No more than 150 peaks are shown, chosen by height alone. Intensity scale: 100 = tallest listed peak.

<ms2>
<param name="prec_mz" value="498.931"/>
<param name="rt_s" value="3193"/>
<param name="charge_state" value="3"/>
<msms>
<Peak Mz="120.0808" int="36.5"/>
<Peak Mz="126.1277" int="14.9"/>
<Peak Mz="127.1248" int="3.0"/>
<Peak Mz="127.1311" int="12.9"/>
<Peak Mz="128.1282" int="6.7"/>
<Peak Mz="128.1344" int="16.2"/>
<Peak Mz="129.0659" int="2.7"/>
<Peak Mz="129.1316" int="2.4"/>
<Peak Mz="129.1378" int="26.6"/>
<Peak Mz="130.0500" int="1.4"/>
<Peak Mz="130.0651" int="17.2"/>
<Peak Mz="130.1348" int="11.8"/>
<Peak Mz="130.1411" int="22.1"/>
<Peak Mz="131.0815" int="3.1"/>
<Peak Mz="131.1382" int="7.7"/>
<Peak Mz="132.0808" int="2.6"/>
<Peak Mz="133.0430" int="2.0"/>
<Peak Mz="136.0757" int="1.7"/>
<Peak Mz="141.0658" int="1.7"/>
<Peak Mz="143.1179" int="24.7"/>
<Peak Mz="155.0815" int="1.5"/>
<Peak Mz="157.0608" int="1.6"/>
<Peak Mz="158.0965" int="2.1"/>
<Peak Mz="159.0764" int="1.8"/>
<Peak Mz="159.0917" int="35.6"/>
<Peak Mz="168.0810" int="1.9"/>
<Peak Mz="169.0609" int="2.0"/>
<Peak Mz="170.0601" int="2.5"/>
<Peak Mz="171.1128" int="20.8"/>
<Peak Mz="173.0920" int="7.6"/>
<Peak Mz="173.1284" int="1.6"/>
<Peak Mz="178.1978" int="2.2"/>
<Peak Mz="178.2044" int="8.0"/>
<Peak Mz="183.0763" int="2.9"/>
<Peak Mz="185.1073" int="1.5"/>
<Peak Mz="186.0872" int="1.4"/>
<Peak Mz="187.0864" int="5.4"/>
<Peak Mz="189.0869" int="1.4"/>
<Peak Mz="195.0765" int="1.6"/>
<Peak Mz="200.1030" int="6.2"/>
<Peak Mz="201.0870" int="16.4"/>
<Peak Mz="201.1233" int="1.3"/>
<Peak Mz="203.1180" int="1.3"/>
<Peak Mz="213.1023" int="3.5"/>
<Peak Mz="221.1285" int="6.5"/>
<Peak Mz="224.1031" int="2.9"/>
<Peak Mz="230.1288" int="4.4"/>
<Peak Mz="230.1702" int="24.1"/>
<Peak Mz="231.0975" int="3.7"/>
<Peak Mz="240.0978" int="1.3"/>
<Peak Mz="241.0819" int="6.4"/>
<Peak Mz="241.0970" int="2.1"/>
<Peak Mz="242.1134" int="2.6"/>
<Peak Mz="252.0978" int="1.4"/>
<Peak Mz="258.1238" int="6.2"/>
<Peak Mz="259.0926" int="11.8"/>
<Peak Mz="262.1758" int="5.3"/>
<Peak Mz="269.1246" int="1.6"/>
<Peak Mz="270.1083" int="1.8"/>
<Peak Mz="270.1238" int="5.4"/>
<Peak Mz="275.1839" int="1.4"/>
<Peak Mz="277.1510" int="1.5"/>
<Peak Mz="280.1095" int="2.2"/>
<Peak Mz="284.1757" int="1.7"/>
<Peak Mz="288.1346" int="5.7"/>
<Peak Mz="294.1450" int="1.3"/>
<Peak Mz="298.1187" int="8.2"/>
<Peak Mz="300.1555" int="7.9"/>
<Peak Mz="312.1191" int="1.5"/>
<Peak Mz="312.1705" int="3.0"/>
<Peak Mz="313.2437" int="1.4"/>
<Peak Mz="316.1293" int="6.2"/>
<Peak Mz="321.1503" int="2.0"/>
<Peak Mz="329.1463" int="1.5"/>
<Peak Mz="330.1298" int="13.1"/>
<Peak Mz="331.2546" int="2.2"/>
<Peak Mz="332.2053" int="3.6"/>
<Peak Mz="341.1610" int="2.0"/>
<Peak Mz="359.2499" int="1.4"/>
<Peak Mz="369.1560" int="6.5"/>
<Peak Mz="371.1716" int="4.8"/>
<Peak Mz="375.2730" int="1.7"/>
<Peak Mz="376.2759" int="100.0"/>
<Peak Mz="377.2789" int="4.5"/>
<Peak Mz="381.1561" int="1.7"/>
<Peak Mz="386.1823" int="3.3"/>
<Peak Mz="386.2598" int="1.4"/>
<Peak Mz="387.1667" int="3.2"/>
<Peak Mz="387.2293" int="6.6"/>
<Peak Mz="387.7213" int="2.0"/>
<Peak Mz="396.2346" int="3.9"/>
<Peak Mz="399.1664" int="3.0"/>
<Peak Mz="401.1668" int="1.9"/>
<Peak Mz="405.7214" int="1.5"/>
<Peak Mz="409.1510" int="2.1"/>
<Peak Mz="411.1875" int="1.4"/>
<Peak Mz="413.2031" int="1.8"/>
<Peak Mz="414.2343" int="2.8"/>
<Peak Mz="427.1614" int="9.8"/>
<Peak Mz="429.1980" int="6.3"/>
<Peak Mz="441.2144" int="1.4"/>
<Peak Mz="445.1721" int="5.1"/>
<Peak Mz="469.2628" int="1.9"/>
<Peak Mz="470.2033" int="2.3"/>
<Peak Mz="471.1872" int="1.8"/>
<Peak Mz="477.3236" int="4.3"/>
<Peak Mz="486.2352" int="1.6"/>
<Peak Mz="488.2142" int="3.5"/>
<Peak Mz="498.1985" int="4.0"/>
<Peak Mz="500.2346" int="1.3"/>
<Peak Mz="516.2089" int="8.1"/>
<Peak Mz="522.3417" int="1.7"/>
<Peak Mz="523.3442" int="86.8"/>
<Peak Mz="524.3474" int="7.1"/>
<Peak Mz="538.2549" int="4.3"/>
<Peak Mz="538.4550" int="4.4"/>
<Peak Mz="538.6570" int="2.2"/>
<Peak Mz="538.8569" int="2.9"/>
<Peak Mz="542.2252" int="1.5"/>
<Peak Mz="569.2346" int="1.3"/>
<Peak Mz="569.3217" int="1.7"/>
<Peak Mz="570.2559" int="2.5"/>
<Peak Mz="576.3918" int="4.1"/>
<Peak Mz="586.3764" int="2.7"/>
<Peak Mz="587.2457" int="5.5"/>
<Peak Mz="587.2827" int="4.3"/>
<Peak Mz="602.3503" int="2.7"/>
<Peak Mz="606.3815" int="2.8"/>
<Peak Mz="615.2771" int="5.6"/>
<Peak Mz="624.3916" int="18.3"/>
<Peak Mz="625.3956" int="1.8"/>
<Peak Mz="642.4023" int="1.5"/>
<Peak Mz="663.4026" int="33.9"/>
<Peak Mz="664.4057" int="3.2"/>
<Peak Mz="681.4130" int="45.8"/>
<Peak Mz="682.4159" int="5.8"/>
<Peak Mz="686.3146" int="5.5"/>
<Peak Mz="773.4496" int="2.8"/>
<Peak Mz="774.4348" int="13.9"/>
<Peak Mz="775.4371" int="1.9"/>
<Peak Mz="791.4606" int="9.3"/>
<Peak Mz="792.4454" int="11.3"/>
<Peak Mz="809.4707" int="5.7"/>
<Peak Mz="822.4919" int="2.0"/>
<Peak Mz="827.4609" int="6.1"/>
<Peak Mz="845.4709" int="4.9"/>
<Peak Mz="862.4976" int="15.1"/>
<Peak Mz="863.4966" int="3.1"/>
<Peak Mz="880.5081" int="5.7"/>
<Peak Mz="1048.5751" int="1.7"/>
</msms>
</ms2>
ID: VAEEWAQGTFK(tmt)
Match confidence: very high
PTMs: a TMT 6/10/11-plex tag on K11 | Chemical formula: C66[13C]4H104N15[15N]O20 | Calculated monoisotopic mass: 1493.7717 Da | Intensity explained: 78% | Backbone bonds with an ion: 9 of 10 | Protein: Argininosuccinate lyase (Asl, Q91YI0)
Annotation: Imm-F = 120.08; tag reporter = 126.13; tag reporter = 127.12; tag reporter = 127.13; tag reporter = 128.13; tag reporter = 128.13; tag reporter = 129.13; tag reporter = 129.14; tag reporter = 130.13; tag reporter = 130.14; internal GT-CO = 131.08; tag reporter = 131.14; internal GT-H2O = 141.07; a2 = 143.12; internal GT = 159.08; Imm-W = 159.09; b2 = 171.11; internal AE-CO = 173.09; internal AE-H2O = 183.08; internal QG = 186.09; internal AQ = 200.10; internal AE = 201.09; internal WA-CO = 230.13; whole tag = 230.17; internal EE-CO = 231.10; internal EE-H2O = 241.08; internal WA = 258.12; internal EE = 259.09; y2++ = 262.18; internal EW-CO = 288.13; internal EW-H2O = 298.12; b3 = 300.16; internal AEE-H2O = 312.12; internal EW = 316.13; internal AEE = 330.13; y4-H2O++ = 332.21; y1-NH3 = 359.25; internal EWA-H2O = 369.16; y1 = 376.28; y1 iso1 = 377.28; internal WAQ = 386.18; internal EWA = 387.17; y5-H2O++ = 396.23; b4-H2O = 411.19; internal EEW-H2O = 427.16; b4 = 429.20; internal EEW = 445.17; internal AEEW = 516.21; y2 = 523.34; y2 iso1 = 524.35; a5 = 587.28; y3-H2O = 606.38; b5 = 615.28; y3 = 624.39; y3 iso1 = 625.40; y4-H2O = 663.40; y4-H2O iso1 = 664.41; y4 = 681.41; y4 iso1 = 682.42; b6 = 686.31; y5-H2O = 791.46; y5-NH3 = 792.45; y5 = 809.47; y6-H2O = 862.50; y6-H2O iso1 = 863.50; y6 = 880.51; y7-H2O = 1048.58

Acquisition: Sample from Mus musculus. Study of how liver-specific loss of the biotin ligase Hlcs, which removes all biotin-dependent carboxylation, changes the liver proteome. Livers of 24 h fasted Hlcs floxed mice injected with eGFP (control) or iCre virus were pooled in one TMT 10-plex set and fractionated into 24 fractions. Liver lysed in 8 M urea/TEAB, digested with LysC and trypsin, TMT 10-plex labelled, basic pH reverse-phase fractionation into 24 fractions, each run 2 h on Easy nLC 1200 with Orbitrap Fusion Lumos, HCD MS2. The sample: run type: fraction series; material: liver; genotype: Hlcs floxed; time: 24 h fasted; tmt mix: eGFP-injected control and iCre-injected Hlcs liver knockout; fraction: 16. The protease used was trypsin. Tandem mass spectra were obtained on Orbitrap Fusion Lumos by means of HCD fragmentation.